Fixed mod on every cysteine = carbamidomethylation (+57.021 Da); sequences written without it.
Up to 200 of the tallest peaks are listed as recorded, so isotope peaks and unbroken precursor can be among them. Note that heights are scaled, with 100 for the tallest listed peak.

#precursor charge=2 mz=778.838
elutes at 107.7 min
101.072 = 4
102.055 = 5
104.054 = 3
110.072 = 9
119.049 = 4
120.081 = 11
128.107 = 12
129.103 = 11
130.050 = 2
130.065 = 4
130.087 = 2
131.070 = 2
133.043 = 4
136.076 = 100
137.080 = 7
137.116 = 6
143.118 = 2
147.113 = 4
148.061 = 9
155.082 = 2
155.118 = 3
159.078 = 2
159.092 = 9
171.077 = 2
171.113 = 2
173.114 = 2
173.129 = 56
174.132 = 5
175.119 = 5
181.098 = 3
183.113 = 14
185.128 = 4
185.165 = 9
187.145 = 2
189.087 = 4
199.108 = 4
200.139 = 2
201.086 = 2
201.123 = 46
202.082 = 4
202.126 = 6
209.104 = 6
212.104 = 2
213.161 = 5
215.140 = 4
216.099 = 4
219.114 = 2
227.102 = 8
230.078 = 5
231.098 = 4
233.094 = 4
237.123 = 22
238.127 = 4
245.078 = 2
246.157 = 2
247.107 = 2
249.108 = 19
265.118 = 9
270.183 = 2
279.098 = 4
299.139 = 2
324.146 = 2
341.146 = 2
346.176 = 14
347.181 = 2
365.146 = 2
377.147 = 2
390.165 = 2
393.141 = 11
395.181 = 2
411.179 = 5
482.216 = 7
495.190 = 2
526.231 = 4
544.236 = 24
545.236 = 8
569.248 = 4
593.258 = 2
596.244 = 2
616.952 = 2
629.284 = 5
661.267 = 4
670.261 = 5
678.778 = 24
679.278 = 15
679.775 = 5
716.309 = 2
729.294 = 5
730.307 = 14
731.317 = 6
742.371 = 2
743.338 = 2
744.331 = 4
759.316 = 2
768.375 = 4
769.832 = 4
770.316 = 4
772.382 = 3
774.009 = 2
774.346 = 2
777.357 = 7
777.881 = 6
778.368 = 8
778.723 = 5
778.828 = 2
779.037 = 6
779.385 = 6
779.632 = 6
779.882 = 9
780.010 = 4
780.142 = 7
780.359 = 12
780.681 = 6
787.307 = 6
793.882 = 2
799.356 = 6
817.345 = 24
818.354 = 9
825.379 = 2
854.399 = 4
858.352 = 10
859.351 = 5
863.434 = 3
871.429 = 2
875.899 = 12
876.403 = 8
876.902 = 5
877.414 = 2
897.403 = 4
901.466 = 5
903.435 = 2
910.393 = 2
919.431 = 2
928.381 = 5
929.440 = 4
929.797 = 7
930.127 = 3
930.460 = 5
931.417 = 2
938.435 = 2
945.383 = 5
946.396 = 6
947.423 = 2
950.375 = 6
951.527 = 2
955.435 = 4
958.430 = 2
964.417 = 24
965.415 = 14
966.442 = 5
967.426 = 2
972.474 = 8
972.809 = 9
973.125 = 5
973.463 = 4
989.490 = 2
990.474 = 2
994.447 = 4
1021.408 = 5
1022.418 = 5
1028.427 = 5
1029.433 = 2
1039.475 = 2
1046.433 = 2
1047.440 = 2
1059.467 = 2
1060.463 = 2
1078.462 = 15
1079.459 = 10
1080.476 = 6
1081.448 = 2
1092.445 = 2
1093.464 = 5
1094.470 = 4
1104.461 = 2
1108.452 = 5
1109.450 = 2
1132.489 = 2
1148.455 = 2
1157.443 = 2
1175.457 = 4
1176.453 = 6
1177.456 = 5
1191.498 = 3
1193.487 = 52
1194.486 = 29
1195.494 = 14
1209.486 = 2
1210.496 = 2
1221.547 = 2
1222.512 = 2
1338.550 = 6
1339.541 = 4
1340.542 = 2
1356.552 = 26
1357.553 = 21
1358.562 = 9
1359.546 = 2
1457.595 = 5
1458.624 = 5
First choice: VTYN[+0.9840]NFSWHASTE
Chance of being right: 98%
Monoisotopic mass: 1555.6579 Da; Explained intensity: 59%; Cleavages seen: 9 of 12; Species: Homo sapiens; Measured neutral mass: 1555.661 Da
Peak assignments: [(148.06, "y1"), (249.11, "y2"), (544.24, "y5"), (817.35, "y7"), (964.42, "y8"), (1078.46, "y9"), (1193.49, "y10"), (1356.55, "y11"), (678.78, "y11²⁺"), (1457.60, "y12"), (201.12, "b2"), (593.26, "b5"), (130.05, "y1-H2O"), (231.10, "y2-H2O"), (526.23, "y5-H2O"), (1176.45, "y10-NH3"), (1338.55, "y11-H2O"), (670.26, "y11-NH3²⁺"), (183.11, "b2-H2O"), (346.18, "b3-H2O"), (1132.49, "b9-H2O"), (173.13, "a2"), (769.83, "prec-H2O²⁺"), (770.32, "prec-NH3²⁺"), (159.08, "int. AS"), (171.08, "int. ST-H2O"), (189.09, "int. ST"), (202.08, "int. N[+0.9840]N-CO"), (209.10, "int. HA"), (230.08, "int. N[+0.9840]N"), (237.12, "int. TY-CO"), (247.11, "int. TY-H2O"), (265.12, "int. TY"), (279.10, "int. YN[+0.9840]"), (324.15, "int. WH"), (377.15, "int. N[+0.9840]NF"), (393.14, "int. YN[+0.9840]N"), (395.18, "int. WHA"), (411.18, "int. SWH"), (482.22, "int. SWHA"), (102.06, "imm. E"), (110.07, "imm. H"), (120.08, "imm. F"), (136.08, "imm. Y"), (159.09, "imm. W"), (137.08, "imm. Y M+1"), (174.13, "a2 M+1"), (202.13, "b2 M+1"), (238.13, "int. TY-CO M+1"), (347.18, "b3-H2O M+1"), (545.24, "y5 M+1"), (679.28, "y11²⁺ M+1"), (679.78, "y11²⁺ M+2"), (818.35, "y7 M+1"), (965.42, "y8 M+1"), (1079.46, "y9 M+1"), (1177.46, "y10-NH3 M+1"), (1194.49, "y10 M+1"), (1195.49, "y10 M+2"), (1357.55, "y11 M+1"), (1358.56, "y11 M+2")]

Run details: The analysed material came from Homo sapiens. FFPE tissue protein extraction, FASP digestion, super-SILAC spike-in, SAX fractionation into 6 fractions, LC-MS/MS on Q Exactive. The sample: material: FFPE prostate tissue; extract: whole cell protein extract; method: super-SILAC spike-in, SAX fractionation, Q Exactive. Fragmentation: HCD.